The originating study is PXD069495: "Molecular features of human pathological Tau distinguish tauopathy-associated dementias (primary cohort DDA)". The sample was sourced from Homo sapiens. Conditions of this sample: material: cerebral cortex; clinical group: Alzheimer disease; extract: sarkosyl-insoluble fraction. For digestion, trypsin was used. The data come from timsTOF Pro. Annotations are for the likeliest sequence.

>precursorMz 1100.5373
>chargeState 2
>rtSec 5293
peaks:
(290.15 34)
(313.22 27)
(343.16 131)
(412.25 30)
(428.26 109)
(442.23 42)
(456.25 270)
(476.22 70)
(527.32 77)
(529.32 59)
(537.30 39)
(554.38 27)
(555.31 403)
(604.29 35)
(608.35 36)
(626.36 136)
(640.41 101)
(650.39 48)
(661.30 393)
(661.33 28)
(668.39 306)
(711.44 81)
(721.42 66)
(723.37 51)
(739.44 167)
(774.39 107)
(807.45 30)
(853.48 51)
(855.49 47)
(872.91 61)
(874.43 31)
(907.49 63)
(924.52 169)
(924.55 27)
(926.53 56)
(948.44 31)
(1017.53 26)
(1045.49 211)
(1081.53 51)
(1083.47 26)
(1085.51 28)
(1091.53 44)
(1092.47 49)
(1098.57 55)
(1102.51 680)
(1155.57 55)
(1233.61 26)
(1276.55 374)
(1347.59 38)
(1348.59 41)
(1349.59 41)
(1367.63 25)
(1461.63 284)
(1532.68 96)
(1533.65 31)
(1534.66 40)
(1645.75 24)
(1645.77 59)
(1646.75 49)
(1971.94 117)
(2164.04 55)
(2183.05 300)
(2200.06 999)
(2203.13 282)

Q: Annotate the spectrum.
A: 290.15 (y2), 476.22 (y3), 604.29 (y4), 661.30 (y5), 774.39 (y6), 948.44 (y7), 1045.49 (y8), 1102.51 (y9), 1276.55 (y10), 1347.59 (y11), 1461.63 (y12), 1532.68 (y13), 1645.75 (y14), 872.91 (y15^2+), 1971.94 (y18), 343.16 (b4), 456.25 (b5), 555.31 (b6), 668.39 (b7), 739.44 (b8), 853.48 (b9), 924.52 (b10), 1098.57 (b11), 1155.57 (b12), 537.30 (b6-H2O), 650.39 (b7-H2O), 721.42 (b8-H2O), 907.49 (b10-NH3), 1081.53 (b11-NH3), 527.32 (a6), 640.41 (a7), 711.44 (a8), 1091.53 (parent-H2O^2+), 2200.06 (parent), 1348.59 (y11 isotope), 1349.59 (y11 2nd isotope)

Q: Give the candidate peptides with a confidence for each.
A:
- DLGGIVLANAC[Propionamide]GPC[Propionamide]IGQWDR, 99%

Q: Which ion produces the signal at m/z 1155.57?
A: mz=1155.57; ion=b12; description=the first 12 residues (DLGGIVLANACG), charge 1+

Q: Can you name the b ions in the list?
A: b4, b5, b6, b7, b8, b9, b10, b11 and b12.

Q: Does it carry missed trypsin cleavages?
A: Count: 0.

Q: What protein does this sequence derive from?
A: Aconitate hydratase, mitochondrial (ACO2, Q99798), residues 438 to 457.